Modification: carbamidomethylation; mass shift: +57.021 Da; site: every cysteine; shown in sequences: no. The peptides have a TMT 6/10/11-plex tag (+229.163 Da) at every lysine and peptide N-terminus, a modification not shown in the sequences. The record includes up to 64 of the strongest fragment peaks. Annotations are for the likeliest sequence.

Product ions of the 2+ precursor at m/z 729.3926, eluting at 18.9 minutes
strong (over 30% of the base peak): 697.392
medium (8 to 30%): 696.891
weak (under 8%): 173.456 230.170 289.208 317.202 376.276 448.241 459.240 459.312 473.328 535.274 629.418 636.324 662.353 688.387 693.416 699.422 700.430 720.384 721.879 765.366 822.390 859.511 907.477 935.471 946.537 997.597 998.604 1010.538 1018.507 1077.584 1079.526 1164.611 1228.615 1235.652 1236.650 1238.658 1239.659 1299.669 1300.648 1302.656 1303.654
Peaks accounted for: 230.170 = whole tag, 289.208 = a1, 317.202 = b1, 376.276 = y1, 448.241 = b2, 459.312 = y2-CH4SO, 535.274 = b3, 629.418 = y4-CH4SO, 636.324 = b4, 693.416 = y4, 697.392 = p-CH4SO++, 720.384 = p-H2O++, 765.366 = b5, 822.390 = b6, 859.511 = y6-CH4SO, 907.477 = a7, 935.471 = b7, 946.537 = y7-CH4SO, 1010.538 = y7, 1018.507 = b8-CH4SO, 1077.584 = y8-CH4SO
Best candidate: SMSTEGLM(+15.99)K [fairly confident]
Mods: oxidation on M8
Chemical formula: C55[13C]8H110N12[15N]2O20S2
Monoisotopic mass: 1456.7671 Da
Explained intensity: 68%
Protein's organism: Homo sapiens
Residues whose order the peaks leave open: none

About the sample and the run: Organism of origin: Homo sapiens. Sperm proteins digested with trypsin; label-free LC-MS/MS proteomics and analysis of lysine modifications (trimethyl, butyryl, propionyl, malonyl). Recorded for this sample: material: sperm from semen; clinical group: normal. The peptides come from proteins digested with trypsin. Setup: Orbitrap Fusion, HCD.